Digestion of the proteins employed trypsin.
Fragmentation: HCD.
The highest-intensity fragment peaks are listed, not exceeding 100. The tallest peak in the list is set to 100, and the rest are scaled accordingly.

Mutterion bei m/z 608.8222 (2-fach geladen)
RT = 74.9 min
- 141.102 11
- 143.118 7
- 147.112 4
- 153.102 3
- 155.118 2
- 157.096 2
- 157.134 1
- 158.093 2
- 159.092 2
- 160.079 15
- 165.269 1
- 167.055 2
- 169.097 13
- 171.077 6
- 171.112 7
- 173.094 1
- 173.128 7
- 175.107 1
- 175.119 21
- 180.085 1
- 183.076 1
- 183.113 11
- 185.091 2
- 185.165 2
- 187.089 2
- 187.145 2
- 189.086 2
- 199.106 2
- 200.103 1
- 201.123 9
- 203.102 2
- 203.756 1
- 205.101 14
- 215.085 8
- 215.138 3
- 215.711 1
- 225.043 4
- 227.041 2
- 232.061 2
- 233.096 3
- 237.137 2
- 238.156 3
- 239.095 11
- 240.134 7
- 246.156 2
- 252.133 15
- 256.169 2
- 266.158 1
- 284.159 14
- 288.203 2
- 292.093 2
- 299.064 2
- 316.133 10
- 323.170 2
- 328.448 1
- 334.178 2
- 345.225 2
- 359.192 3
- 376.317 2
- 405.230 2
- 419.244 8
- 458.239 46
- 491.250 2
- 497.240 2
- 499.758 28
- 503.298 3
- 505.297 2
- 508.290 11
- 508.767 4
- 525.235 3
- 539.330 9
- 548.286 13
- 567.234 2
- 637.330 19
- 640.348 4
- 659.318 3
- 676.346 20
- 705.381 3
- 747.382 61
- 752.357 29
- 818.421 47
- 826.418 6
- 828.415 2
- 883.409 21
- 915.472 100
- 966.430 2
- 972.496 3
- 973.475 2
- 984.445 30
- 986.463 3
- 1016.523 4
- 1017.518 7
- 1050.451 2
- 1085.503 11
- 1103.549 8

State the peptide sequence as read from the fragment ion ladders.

Neutral precursor mass: 1215.630 Da, from m/z 608.8222 at charge 2+.

y series | from C-terminus | start H2O + H+ (19.018):
y1 175.119: +156.101 = R
y2 288.203: +113.084 = L/I
y3 419.244: +131.041 = M
y4 548.286: +129.042 = E
y5 676.346: +128.060 = Q
y6 747.382: +71.036 = A
y7 818.421: +71.039 = A
y8 915.472: +97.051 = P
y9 1016.523: +101.051 = T
y10 1103.549: +87.026 = S
Interval from the last y ion to the full peptide (MH+): 113.09 = L/I

The spectrum is assigned to LSTPAAQEMIR, calculated mass 1215.628 Da. Caveat: nothing in these steps tells L from I.

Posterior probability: 0.99
Explained peaks: 915.472 y8, 747.382 y6, 818.421 y7, 458.239 y8++, 499.758 y9-H2O++, 175.119 y1, 676.346 y5, 284.159 b3-H2O, 548.286 y4, 169.097 int(PA), 183.113 b2-H2O, 141.102 int(PA-CO), 201.123 b2, 1103.549 y10, 419.244 y3, 240.134 int(PAA), 173.128 a2, 171.112 int(TP-CO), 171.077 int(ST-H2O), 1016.523 y9, 508.767 y9++, 659.318 y5-NH3, 158.093 y1-NH3, 288.203 y2, 189.086 int(ST), 199.106 int(TP), 200.103 int(AQ)
Probably co-isolated: MTTMDEYVAR [z=2] - 233.096 b2, 246.156 y2, 345.225 y3, 508.290 y4, 637.330 y5, 752.357 y6, 984.445 y8